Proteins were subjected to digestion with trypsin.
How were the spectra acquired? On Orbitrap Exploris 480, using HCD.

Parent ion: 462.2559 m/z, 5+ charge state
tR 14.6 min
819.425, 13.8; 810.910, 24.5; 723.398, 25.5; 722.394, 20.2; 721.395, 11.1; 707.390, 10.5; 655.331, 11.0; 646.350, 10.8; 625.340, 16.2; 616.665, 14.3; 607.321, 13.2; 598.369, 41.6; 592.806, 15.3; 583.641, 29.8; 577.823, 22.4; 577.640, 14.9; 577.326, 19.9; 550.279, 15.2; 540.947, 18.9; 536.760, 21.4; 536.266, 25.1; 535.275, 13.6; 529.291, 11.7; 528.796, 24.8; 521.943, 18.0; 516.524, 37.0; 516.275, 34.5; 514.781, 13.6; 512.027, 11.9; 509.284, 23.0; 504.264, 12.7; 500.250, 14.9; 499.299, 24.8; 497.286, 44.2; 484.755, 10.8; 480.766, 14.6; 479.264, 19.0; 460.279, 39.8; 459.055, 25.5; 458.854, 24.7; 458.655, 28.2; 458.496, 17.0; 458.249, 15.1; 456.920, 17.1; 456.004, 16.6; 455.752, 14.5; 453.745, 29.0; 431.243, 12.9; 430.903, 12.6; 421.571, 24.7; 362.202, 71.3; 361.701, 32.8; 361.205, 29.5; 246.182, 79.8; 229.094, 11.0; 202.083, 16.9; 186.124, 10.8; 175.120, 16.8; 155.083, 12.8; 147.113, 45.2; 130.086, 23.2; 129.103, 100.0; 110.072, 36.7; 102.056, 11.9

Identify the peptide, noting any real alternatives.
EVRDTSLRVPHGESGKVVDVK
Chance of being right: 99%

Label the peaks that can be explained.
  102.056 a1
  110.072 imm(H)
  129.103 y1-18
  130.086 y1-17
  147.113 y1
  246.182 y2
  361.205 y3
  430.903 b11^3
  458.655 precursor-18^5
  458.854 precursor-17^5
  459.055 precursor-17^5 isotope
  460.279 y4
  479.264 b8^2
  480.766 y9^2
  500.250 b4
  509.284 y10^2
  521.943 b14^3
  528.796 b9^2
  540.947 b15^3
  577.326 b10^2
  577.823 y11^2
  583.641 b16^3
  616.665 b17^3
  810.910 b15^2